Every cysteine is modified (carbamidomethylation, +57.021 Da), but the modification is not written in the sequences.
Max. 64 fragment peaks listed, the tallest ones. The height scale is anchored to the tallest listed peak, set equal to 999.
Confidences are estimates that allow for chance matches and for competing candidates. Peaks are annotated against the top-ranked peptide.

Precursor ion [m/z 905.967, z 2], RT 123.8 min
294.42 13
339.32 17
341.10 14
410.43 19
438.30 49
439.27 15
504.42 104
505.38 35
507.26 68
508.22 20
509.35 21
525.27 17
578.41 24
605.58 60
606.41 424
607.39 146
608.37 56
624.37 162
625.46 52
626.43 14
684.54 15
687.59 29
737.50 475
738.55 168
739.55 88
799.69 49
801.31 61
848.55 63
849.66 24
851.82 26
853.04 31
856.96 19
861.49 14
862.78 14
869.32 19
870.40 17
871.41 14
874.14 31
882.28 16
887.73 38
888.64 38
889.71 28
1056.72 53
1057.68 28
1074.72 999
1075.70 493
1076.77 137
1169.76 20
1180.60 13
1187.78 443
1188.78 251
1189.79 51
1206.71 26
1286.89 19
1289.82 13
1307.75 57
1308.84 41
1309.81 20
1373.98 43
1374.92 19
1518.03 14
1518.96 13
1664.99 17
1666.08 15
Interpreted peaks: y8 848.55, y10 1074.72, y11 1187.78, y13++ 687.59, b5 438.30, b6 509.35, b7 624.37, b8 737.50, y10-H2O 1056.72, y11-H2O 1169.76, b7-H2O 606.41, b5 M+1 439.27, b7-H2O M+1 607.39, b7 M+1 625.46, b8 M+1 738.55, y8 M+1 849.66, y10 M+1 1075.70, y11 M+1 1188.78
Top candidate: AAHASADLPEASSKKAEK
Match confidence: fairly high
Theoretical neutral mass: 1809.9221 Da; Share of listed intensity explained: 72%; Source protein: Protein PRRC2B (PRRC2B, Q5JSZ5); Residues the ladder does not order: A1-S5, P9-E10, A11-K18

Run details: The sample was obtained from Homo sapiens. Experimental condition: material: carotid atherosclerotic plaque tissue; clinical group: carotid atherosclerosis; method: SDS-PAGE in-gel tryptic digest, label-free LC-MS/MS; fraction: gel band 6. Enzyme used for proteolysis: trypsin. Dissociation method: CID. Fragment tolerance: 0.5 m/z.